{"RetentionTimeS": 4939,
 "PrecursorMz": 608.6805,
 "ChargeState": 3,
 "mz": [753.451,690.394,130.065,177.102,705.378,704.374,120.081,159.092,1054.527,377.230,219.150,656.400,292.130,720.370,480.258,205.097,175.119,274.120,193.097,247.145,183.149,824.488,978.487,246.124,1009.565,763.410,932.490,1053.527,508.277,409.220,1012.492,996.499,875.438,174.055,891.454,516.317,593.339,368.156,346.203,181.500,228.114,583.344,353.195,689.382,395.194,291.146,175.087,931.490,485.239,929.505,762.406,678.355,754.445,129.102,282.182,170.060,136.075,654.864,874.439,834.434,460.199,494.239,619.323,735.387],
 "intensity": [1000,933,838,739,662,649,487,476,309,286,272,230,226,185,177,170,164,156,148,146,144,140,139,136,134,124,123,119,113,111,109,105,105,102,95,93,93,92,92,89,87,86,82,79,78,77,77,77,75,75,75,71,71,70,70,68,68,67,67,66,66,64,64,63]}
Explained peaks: 120.081 imm F | 129.102 y1-H2O | 219.150 a2 | 247.145 b2 | 377.230 y7²⁺ | 395.194 internal PPAE | 485.239 internal PTTGGA | 508.277 internal PPAEI | 516.317 b5 | 654.864 y14²⁺ | 656.400 y6 | 753.451 y7 | 824.488 y8 | 929.505 b10 | 1009.565 y11
Leading candidate: VFVGLPTTGGAAPPAEIVK - 90%
Precursor mass error: +0.2 ppm
Residues whose order the peaks leave open: V1-F2, V3-L5, P6-T8, P14-K19

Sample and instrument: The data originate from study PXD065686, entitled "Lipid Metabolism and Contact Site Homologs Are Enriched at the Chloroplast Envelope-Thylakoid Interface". Organism(s): Lathyrus oleraceus. Recorded for this sample: material: chloroplast membrane fraction; extract: sucrose gradient membrane fraction, in-gel tryptic digest. Peptides were produced with trypsin as the protease. Mass spectrometer: Orbitrap Eclipse.